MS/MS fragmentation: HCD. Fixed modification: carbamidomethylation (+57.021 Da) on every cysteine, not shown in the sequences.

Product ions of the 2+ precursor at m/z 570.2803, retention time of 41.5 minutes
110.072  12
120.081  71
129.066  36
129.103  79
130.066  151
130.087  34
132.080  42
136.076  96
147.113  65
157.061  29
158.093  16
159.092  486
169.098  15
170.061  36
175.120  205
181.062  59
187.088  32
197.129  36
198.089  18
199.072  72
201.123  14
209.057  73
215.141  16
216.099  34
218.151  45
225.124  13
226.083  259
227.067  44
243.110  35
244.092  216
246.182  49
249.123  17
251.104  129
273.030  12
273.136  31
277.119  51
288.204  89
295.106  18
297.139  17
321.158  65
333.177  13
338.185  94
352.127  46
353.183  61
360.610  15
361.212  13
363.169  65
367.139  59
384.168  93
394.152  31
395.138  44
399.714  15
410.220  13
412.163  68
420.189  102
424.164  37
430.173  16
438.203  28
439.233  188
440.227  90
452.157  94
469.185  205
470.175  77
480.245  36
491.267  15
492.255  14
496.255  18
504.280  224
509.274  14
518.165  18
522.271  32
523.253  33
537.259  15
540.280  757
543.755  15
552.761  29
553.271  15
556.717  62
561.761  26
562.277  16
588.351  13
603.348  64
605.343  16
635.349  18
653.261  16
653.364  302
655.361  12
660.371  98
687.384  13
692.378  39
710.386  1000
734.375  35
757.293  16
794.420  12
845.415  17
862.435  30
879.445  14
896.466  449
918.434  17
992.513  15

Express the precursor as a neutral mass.
A neutral mass of 1138.546 Da follows from (m/z − 1.00728) × 2.

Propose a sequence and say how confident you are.
ENWGLTTYR [near certain]

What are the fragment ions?
y6	710.39
y4	540.28
immonium W	159.09
y7	896.47
y5	653.36
b2-H2O	226.08
b2	244.09
y1	175.12
b4-H2O	469.19
y3	439.23
immonium Y	136.08
y2	338.19
y7-NH3²⁺	440.23
b3-H2O	412.16
y2-NH3	321.16
b2-NH3	227.07
y6-H2O	692.38
int(LT-H2O)	197.13
a2	216.10
y4-NH3	523.25
y4-H2O	522.27
p-NH3²⁺	561.76
y5-H2O	635.35
b3	430.17
y1-NH3	158.09
int(LT)	215.14
y7-NH3	879.45